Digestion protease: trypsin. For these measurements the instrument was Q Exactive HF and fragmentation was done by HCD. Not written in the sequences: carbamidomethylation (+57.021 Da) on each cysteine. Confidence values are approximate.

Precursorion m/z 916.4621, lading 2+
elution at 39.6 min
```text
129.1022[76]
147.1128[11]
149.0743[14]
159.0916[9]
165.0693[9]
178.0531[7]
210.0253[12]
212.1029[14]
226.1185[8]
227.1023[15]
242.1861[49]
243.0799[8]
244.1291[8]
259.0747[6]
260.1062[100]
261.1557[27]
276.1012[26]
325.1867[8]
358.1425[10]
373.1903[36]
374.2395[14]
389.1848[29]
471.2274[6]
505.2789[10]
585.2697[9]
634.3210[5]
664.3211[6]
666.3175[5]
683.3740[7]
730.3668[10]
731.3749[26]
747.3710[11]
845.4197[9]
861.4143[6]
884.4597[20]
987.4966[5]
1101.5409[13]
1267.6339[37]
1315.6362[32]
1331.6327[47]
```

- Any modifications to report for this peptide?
  Yes (oxidation on M6).

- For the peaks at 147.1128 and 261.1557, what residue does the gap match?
  A residue mass of 114.0429, that of asparagine (N), matches the observed gap of 114.0429.

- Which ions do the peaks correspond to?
  147.1128: y1 +K, 261.1557: y2 +N, 374.2395: y3 +L, 505.2789: y4 +M, 634.3210: y5 +E, 731.3749: y6 +P, 845.4197: y7 +N, 1331.6327: y11, 666.3175: y11²⁺, 730.3668: y12²⁺ +K, 260.1062: b2 +MQ, 373.1903: b3 +L, 987.4966: b8, 1101.5409: b9 +N, 664.3211: b11²⁺ +PE, 129.1022: y1-H2O, 244.1291: y2-NH3, 1267.6339: y11-CH4SO, 243.0799: b2-NH3, 884.4597: precursor-CH4SO²⁺, 212.1029: int. NP, 227.1023: int. PE, 242.1861: int. LK, 325.1867: int. INP, 358.1425: int. PEM, 471.2274: int. PEML, 585.2697: int. PEMLN

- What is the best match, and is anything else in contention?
  MQLKPM[+15.9949]EINPEMLNK [firm, 99%]

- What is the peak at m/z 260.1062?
  The peak at m/z 260.1062 is the ion b2, which here means the first 2 residues (MQ), charge 1+.

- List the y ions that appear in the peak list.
  y1, y2, y3, y4, y5, y6, y7, y11 and y12.

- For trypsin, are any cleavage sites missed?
  No.

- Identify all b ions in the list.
  b2, b3, b8, b9 and b11.